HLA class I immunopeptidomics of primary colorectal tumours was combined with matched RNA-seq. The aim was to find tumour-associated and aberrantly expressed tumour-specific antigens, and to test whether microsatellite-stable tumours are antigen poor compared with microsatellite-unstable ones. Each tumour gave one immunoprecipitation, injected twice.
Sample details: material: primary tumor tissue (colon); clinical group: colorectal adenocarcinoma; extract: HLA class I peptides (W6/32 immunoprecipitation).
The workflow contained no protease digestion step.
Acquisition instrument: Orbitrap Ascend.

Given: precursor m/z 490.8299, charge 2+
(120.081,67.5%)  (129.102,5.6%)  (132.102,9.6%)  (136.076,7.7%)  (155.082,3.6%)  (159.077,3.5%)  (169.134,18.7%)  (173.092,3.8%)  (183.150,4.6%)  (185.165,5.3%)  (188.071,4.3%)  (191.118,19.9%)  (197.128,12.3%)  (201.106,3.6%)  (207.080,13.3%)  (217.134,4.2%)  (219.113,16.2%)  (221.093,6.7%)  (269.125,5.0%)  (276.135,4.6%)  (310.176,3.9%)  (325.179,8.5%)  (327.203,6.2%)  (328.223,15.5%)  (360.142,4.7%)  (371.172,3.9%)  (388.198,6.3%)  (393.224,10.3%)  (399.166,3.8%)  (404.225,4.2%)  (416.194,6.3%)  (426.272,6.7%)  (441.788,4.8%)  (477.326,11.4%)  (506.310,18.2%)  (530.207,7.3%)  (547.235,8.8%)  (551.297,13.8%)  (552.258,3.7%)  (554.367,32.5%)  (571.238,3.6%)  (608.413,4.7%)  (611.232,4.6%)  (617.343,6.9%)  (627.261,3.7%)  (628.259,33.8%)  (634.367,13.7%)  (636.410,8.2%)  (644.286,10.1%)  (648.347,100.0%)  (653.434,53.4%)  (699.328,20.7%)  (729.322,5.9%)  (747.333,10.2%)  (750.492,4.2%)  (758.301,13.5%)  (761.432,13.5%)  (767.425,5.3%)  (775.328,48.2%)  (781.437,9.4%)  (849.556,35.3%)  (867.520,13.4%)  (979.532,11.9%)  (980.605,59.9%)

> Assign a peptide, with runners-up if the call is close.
{"KVVNIVPVI": "confident"}

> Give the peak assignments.
132.102 y1, 328.223 y3, 554.367 b5, 636.410 b6-NH3, 653.434 b6, 750.492 b7, 849.556 b8

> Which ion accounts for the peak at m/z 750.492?
The ion observed at m/z 750.492 is b7. It represents the first 7 residues (KVVNIVP), charge 1+.

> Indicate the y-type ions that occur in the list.
y1 and y3.